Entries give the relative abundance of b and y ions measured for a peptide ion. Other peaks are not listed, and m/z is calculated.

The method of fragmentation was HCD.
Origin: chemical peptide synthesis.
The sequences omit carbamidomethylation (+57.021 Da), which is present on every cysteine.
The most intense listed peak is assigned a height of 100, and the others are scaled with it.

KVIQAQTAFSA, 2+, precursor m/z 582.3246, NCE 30
987.562:41 b9
840.494:78 b8
769.457:16 b7
668.409:12 b6
540.350:9 b5
537.801:8 b10²⁺
496.240:3 y5
494.285:3 b9²⁺
469.313:6 b4
420.751:6 b8²⁺
385.232:14 b7²⁺
341.255:10 b3
324.155:18 y3
228.171:4 b2
177.087:100 y2

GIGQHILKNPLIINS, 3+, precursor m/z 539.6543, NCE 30
961.558:15 b9
847.515:10 b8
770.441:9 y7
723.925:8 y13²⁺
719.420:23 b7
699.435:19 b13²⁺
642.893:100 b12²⁺
606.336:26 b6
586.351:86 b11²⁺
529.809:16 b10²⁺
493.252:5 b5
481.283:13 b9²⁺
333.177:8 y3
228.134:17 b3
220.093:39 y2
171.113:16 b2
106.050:54 y1

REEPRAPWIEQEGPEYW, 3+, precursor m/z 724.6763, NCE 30
984.466:25 b16²⁺
902.934:100 b15²⁺
838.413:4 b14²⁺
789.887:39 b13²⁺
761.376:23 b12²⁺
696.855:11 b11²⁺
651.277:2 y5
632.825:13 b10²⁺
594.256:3 y4
568.304:9 b9²⁺
511.762:4 b8²⁺
415.194:12 b3
368.160:29 y2
286.151:2 b2
205.097:41 y1

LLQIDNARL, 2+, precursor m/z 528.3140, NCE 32
942.537:23 y8
829.453:100 y7
588.310:36 y5
473.283:18 y4
471.772:1 y8²⁺
415.230:7 y7²⁺
359.240:2 y3
288.203:2 y2
227.175:41 b2
132.102:2 y1

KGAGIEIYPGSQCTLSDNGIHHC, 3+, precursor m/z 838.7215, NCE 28
1313.536:21 y11
1201.621:17 b12
1153.505:24 y10
1073.563:17 b11
1052.458:28 y9
986.531:14 b10
939.374:66 y8
923.386:14 y16²⁺
852.342:24 y7
841.854:31 y15²⁺
832.456:100 b8
737.315:17 y6
681.330:14 b13²⁺
669.393:34 b7
657.272:7 y11²⁺
623.272:10 y5
601.314:7 b12²⁺
577.256:3 y10²⁺
556.309:10 b6
526.733:10 y9²⁺
453.166:21 y3
427.266:10 b5
316.107:21 y2
179.048:38 y1

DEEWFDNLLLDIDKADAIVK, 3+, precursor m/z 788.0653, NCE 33
1426.852:2 y13
1313.767:16 y12
1200.683:39 y11
1087.599:33 y10
1059.560:4 y18²⁺
995.038:12 y17²⁺
972.572:13 y9
901.999:50 y16²⁺
859.488:17 y8
828.464:53 y15²⁺
770.951:15 y14²⁺
744.461:12 y7
713.929:9 y13²⁺
707.267:4 b5
657.387:16 y12²⁺
616.366:7 y6
600.845:6 y11²⁺
560.199:11 b4
545.329:5 y5
544.303:5 y10²⁺
430.302:11 y4
374.119:67 b3
359.265:4 y3
246.181:21 y2
245.077:100 b2
147.113:20 y1

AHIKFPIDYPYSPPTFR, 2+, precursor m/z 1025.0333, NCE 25
1840.963:3 y15
1727.879:15 y14
1599.784:36 y13
1452.716:100 y12
1432.726:8 b12
1355.663:3 y11
1345.694:2 b11
1242.579:6 y10
1127.552:42 y9
1085.578:10 b9
989.515:3 y16²⁺
964.489:18 y8
922.515:26 b8
920.985:19 y15²⁺
864.443:14 y14²⁺
807.488:6 b7
800.396:4 y13²⁺
726.862:2 y12²⁺
704.373:5 y6
694.404:2 b6
617.341:19 y5
597.351:84 b5
520.288:2 y4
450.282:30 b4
322.187:59 y2
209.103:38 b2
175.119:3 y1

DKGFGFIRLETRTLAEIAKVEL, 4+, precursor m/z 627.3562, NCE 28
755.098:100 y20³⁺
749.427:12 b20³⁺
736.091:6 y19³⁺
687.069:6 y18³⁺
673.706:12 b18³⁺
244.129:12 b2

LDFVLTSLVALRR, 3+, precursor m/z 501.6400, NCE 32
915.573:3 y8
814.526:1 y7
695.414:70 y12²⁺
637.901:100 y11²⁺
614.410:3 y5
564.367:47 y10²⁺
515.341:44 y4
514.832:70 y9²⁺
458.290:16 y8²⁺
407.767:3 y7²⁺
376.187:9 b3
229.118:20 b2
175.119:13 y1

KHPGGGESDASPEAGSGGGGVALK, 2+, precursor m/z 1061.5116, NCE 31
1856.862:35 y22
1791.789:2 b21
1759.809:7 y21
1702.788:2 y20
1692.721:2 b20
1521.656:1 b17
1459.702:8 y17
1377.603:1 b15
1372.670:4 y16
1320.582:5 b14
1257.643:22 y15
1249.544:7 b13
1186.606:19 y14
1120.502:2 b12
1099.574:52 y13
1023.449:15 b11
1002.521:4 y12
997.464:23 y23²⁺
988.459:23 b23²⁺
936.417:5 b10
931.917:18 b22²⁺
928.935:100 y22²⁺
896.398:10 b21²⁺
873.479:18 y11
865.380:11 b9
846.864:10 b20²⁺
818.353:2 b19²⁺
802.442:20 y10
789.843:2 b18²⁺
761.332:2 b17²⁺
745.420:7 y9
689.305:2 b15²⁺
663.321:4 b7
660.794:1 b14²⁺
658.388:11 y8
601.367:5 y7
550.291:1 y13²⁺
544.345:5 y6
487.324:5 y5
477.257:2 b5
430.302:3 y4
420.235:2 b4
363.214:2 b3
331.234:23 y3
266.161:43 b2
260.197:12 y2
147.113:10 y1

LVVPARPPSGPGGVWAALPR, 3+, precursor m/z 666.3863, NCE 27
942.534:2 y19²⁺
893.000:28 y18²⁺
843.465:100 y17²⁺
794.939:3 y16²⁺
713.409:7 y6
681.370:2 y14²⁺
527.330:4 y5
456.293:3 y4
357.208:2 y6²⁺
312.228:5 b3
213.160:34 b2

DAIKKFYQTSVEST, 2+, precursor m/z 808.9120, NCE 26
1410.726:7 b12
1317.668:5 y11
1281.684:14 b11
1189.573:9 y10
1182.615:11 b10
1095.583:15 b9
1061.479:2 y9
994.536:21 b8
914.410:5 y8
866.477:19 b7
751.398:16 y13²⁺
749.383:64 b13²⁺
715.880:9 y12²⁺
705.867:100 b12²⁺
703.414:18 b6
659.338:10 y11²⁺
641.346:29 b11²⁺
623.288:9 y6
591.811:12 b10²⁺
556.345:12 b5
548.295:7 b9²⁺
522.241:6 y5
497.771:2 b8²⁺
435.209:4 y4
428.250:2 b4
336.140:16 y3
300.155:19 b3
207.098:18 y2
187.071:10 b2
120.066:7 y1

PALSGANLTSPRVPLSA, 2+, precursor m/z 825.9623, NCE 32
1553.865:9 y16
1482.828:16 y15
1369.743:53 y14
1282.711:37 y13
1225.690:17 y12
1154.653:38 y11
1040.610:37 y10
927.526:86 y9
739.446:47 y7
724.399:15 b8
611.315:12 b7
583.320:6 b12²⁺
497.272:14 b6
387.224:18 y4
369.213:20 b4
282.181:38 b3
177.087:4 y2
169.097:100 b2